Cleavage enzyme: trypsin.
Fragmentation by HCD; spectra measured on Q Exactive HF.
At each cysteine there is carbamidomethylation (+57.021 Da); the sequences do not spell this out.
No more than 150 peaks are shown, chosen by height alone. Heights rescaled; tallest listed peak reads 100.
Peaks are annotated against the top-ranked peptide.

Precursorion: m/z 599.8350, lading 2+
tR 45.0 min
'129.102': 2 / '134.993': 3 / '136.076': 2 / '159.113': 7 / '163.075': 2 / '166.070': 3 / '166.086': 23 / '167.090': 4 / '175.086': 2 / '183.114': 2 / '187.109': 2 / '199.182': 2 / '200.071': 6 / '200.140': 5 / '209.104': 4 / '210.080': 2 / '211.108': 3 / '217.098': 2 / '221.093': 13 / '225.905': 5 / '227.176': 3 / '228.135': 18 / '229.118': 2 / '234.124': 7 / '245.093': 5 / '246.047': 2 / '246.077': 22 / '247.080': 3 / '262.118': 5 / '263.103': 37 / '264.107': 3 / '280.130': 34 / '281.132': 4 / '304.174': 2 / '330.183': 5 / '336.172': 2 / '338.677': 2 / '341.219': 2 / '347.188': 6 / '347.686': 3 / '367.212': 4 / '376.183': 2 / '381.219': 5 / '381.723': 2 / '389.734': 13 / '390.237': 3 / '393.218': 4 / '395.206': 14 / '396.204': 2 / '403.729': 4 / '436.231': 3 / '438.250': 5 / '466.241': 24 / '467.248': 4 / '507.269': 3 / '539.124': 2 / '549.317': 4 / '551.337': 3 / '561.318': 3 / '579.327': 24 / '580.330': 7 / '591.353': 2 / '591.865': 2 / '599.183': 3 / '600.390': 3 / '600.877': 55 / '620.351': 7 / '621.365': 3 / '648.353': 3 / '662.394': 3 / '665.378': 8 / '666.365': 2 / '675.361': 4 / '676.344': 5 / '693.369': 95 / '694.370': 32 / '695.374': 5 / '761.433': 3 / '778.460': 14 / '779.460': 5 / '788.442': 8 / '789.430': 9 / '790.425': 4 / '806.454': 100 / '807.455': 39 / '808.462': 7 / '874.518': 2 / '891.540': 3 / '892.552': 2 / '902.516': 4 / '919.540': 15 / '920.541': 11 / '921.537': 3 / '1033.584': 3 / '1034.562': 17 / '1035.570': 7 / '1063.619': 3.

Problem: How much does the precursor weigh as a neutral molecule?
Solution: 1197.655 Da, from (m/z − 1.00728) × 2.

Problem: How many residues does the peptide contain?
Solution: 11 residues long.

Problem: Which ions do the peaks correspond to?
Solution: 806.454 -> b8 | 693.369 -> b7 | 807.455 -> b8 iso1 | 263.103 -> y2-NH3 | 280.130 -> y2 | 694.370 -> b7 iso1 | 579.327 -> b6 | 466.241 -> b5 | 166.086 -> y1 | 228.135 -> int(LN) | 919.540 -> b9 | 778.460 -> a8 | 395.206 -> b4 | 920.541 -> b9 iso1 | 789.430 -> b8-NH3 | 665.378 -> a7 | 788.442 -> b8-H2O | 808.462 -> b8 iso2 | 620.351 -> y5 | 159.113 -> a2 | 580.330 -> b6 iso1 | 347.188 -> b7++ | 438.250 -> a5 | 262.118 -> y2-H2O | 200.140 -> int(LN-CO) | 779.460 -> a8 iso1 | 695.374 -> b7 iso2 | 676.344 -> b7-NH3 | 467.248 -> b5 iso1 | 902.516 -> b9-NH3 | 367.212 -> a4 | 675.361 -> b7-H2O | 281.132 -> y2 iso1 | 209.104 -> int(AH) | 167.090 -> y1 iso1 | 403.729 -> b8++ | 393.218 -> y3 | 891.540 -> a9 | 264.107 -> y2-NH3 iso1 | 921.537 -> b9 iso2 | 227.176 -> int(IL) | 347.686 -> b7++ iso1 | 561.318 -> b6-H2O | 1033.584 -> b10 | 436.231 -> int(HALN) | 341.219 -> int(LNI) | 187.109 -> b2 | 376.183 -> y3-NH3 | 338.677 -> b7-NH3++ | 199.182 -> int(IL-CO)

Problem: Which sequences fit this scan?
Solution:
  SVAHALNILNF	99%

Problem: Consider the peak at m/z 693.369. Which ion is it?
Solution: m/z 693.369 is b7: the first 7 residues (SVAHALN), charge 1+.

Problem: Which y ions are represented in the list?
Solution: y1, y2, y3 and y5.